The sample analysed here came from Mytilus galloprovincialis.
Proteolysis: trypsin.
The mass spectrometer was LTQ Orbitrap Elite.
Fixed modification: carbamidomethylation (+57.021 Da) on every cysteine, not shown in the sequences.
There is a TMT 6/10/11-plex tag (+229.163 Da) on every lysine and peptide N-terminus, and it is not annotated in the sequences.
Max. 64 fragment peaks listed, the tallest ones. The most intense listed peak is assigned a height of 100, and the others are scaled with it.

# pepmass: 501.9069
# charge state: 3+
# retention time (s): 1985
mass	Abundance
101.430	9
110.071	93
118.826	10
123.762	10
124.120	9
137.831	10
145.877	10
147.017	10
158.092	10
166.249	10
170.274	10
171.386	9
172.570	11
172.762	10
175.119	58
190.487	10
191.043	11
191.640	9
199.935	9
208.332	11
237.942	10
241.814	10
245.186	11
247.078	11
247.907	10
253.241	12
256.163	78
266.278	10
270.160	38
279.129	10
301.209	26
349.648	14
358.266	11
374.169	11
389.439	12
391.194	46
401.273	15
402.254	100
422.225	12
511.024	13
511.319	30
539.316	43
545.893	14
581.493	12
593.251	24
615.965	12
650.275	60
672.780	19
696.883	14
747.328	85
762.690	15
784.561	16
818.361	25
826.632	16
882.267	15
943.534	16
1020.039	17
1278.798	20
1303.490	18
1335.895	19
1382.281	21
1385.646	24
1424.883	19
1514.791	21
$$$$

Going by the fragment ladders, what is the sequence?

Precursor neutral mass is 1502.699 Da (m/z 501.9069, charge state 3+).

y series, read from the C-terminus, starting from water plus a proton (19.018):
y1 175.119: +156.101 = R
y3 391.194: +216.075 = possibly D + T, or E + S (order not shown)
y5 593.251: +202.057 = possibly D + S (order not shown)
y6 650.275: +57.024 = G
y7 747.328: +97.053 = P
y8 818.361: +71.033 = A
From the final y ion to the whole peptide (MH+): 685.35 = residues left unassigned

b ions: N-terminus first, starting mass one proton (1.007):
b1 301.209: +300.202 = A with the terminal +229.16
b2 402.254: +101.045 = T
b3 539.316: +137.062 = H

Across the two ladders, b 539.316 to the complement of y 818.361: 147.04 = M(+15.99)

From these steps alone: ATHM[+15.9949]APG(202.057 Da)(216.075 Da)R.

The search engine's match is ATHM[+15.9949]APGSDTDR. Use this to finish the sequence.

- SD: calculated 202.059, observed 202.057
- TD: calculated 216.075, observed 216.075
Total: 1502.699 Da calculated, 1502.699 Da from the precursor.

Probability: 99%
Marked peaks: {"110.07": "imm. H", "158.09": "y1-NH3", "175.12": "y1", "270.16": "b3^2", "301.21": "b1", "374.17": "y7^2", "391.19": "y3", "402.25": "b2", "511.32": "a3", "539.32": "b3", "593.25": "y5", "650.28": "y6", "747.33": "y7", "818.36": "y8"}